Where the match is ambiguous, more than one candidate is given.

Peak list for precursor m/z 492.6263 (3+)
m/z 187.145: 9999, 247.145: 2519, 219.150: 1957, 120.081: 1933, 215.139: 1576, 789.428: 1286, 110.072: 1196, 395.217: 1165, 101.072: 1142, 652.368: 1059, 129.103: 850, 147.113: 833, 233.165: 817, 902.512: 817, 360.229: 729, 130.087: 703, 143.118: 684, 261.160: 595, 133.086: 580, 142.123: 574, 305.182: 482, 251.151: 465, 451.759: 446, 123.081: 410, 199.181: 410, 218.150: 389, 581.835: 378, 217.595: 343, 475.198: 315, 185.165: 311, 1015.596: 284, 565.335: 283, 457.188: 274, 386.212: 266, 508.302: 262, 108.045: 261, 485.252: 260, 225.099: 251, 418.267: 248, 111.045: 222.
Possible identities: {"TIVFIIHSFLSAK": "high"}
Precursor error: +1.5 ppm; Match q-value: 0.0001; Organism: Homo sapiens; Neutral mass: 1474.857 Da; Order not fixed by the main ion series: T1-I2
Fragment matches: 110.072: imm(H), 120.081: imm(F), 129.103: y1-H2O, 130.087: y1-NH3, 147.113: y1, 187.145: a2, 215.139: b2, 218.150: y2, 219.150: VF-CO internal, 225.099: HS internal, 233.165: FI-CO internal, 247.145: VF internal, 251.151: IH internal, 261.160: FI internal, 305.182: y3, 360.229: IVF internal, 386.212: y7-H2O 2+, 395.217: y7 2+, 418.267: y4, 451.759: y8 2+, 485.252: IHSF internal, 508.302: y9 2+, 565.335: y5, 581.835: y10 2+, 652.368: y6, 789.428: y7, 902.512: y8, 1015.596: y9

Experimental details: Sample: Homo sapiens. The sample: strain: U2OS; material: cells; treatment: MG132 (proteasome inhibitor); dose: 10 µM; time: 4 h; medium: DMEM with 10% fetal bovine serum; extract: diGly (K-ε-GG) antibody enrichment; fraction: pool P2. Proteins were subjected to digestion with trypsin. Fragmentation: HCD; instrument: Q Exactive.